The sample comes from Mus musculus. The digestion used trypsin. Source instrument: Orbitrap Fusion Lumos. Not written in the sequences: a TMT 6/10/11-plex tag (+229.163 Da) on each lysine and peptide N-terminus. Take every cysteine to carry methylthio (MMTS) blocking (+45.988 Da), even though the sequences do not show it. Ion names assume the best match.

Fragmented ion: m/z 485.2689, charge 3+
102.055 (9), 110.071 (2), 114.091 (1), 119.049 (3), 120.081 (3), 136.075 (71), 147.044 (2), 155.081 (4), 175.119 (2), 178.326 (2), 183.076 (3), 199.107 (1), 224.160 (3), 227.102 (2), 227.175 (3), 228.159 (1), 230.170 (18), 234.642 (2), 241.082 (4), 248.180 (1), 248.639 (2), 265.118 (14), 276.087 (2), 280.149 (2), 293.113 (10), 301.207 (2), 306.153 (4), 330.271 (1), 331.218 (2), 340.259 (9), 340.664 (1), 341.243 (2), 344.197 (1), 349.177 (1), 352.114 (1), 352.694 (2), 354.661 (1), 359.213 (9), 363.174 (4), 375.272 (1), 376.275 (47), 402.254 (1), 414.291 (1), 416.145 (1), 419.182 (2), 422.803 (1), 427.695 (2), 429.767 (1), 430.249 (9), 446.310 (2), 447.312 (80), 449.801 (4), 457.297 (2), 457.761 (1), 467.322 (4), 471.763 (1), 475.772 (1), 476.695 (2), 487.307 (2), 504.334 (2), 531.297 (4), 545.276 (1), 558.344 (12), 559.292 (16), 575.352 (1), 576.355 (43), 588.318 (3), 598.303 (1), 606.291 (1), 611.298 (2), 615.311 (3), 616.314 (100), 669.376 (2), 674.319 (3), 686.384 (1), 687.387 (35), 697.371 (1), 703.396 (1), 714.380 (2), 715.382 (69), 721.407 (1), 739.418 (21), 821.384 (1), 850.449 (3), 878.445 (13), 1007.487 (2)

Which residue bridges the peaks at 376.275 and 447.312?
Spacing 71.037 -> alanine (A), residue mass 71.037.

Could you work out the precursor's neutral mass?
Take the m/z, subtract 1.00728, multiply what remains by 3, and you get 1452.785 Da.

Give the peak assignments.
  102.055 Imm-E
  136.075 Imm-Y
  224.160 y2++
  230.170 tag ion
  265.118 internal-YE-CO
  293.113 internal-YE
  331.218 a1
  359.213 b1
  376.275 y1
  402.254 a2
  430.249 b2
  447.312 y2
  531.297 a3
  558.344 y3-H2O
  559.292 b3
  576.355 y3
  588.318 a4
  598.303 b4-H2O
  616.314 b4
  687.387 a5
  697.371 b5-H2O
  715.382 b5
  721.407 y4-H2O
  739.418 y4
  850.449 a6
  878.445 b6
  1007.487 b7

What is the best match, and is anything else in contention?
EAEGVYEAK
Probability: 0.99

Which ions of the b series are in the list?
b1, b2, b3, b4, b5, b6 and b7.

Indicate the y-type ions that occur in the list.
y1, y2, y3 and y4.

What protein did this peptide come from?
Titin (Ttn, A2ASS6), residues 20675 to 20683.